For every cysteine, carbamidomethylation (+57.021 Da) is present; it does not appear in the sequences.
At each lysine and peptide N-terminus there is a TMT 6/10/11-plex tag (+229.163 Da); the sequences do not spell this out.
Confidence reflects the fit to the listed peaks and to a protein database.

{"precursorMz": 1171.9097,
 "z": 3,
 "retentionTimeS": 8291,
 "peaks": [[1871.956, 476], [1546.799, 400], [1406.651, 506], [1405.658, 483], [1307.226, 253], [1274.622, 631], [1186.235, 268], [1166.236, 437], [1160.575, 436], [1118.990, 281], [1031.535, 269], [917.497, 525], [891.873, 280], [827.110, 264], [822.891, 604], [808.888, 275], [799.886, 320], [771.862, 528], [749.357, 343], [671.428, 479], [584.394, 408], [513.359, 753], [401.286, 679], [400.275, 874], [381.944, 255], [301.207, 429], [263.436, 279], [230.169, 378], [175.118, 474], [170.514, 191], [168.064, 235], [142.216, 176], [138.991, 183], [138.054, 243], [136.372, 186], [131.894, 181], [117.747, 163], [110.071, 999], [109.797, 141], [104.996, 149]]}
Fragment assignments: y1 +R = 175.118, y3 +II = 401.286, b1 +A = 301.207, b2 +V = 400.275, b3 +L = 513.359, b4 +A = 584.394, b5 +S = 671.428, b7 +MD = 917.497, b8 +N = 1031.535, b9 +E = 1160.575, b10 +N = 1274.622, b11 +M = 1405.658, b12 2+ +H = 771.862, parent-NH3 3+ = 1166.236, immonium H = 110.071, whole tag = 230.169, b11 isotope = 1406.651
ID: AVLASMDNENMHTPDIGGQGTTSEAIQDIIR (fairly high)
Formula: C143[13C]4H242N41[15N]O53S2
Theoretical neutral mass: 3512.7078 Da
Mass error: -0.2 ppm
Matched intensity: 60%
Protein: Isocitrate dehydrogenase [NAD] subunit, mitochondrial (IDH3G, A0ABI7VT04)
Residues: 349-379
Taxon: Felis catus
Precursor neutral mass: 3512.707 Da

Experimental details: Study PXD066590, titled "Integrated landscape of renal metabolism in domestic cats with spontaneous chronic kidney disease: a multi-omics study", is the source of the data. Sample origin: Felis catus. Sample details: material: kidney cortex. The enzyme used for digestion was trypsin. Source instrument: Orbitrap Fusion Lumos.